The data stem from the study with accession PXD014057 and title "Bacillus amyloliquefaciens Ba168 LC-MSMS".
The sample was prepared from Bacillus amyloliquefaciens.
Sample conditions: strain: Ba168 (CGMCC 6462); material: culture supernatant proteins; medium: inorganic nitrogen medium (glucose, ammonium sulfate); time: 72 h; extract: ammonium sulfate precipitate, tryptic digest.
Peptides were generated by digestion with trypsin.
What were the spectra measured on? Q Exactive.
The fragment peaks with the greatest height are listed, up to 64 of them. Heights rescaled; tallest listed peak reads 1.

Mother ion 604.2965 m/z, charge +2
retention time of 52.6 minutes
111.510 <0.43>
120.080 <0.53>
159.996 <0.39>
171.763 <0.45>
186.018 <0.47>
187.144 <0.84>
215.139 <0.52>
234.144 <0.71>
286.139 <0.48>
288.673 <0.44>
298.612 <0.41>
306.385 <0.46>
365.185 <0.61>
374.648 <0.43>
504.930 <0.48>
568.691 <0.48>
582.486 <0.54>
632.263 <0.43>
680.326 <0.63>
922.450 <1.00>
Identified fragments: 234.144 y2, 286.139 b3, 365.185 y3, 680.326 y6, 922.450 y8
Ranking:
* DGIEIESVMSK (90%)
Calculated monoisotopic mass: 1206.5802 Da
Error: -1.5 ppm
Bond coverage: 4 of 10
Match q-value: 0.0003
Observed mass: 1206.578 Da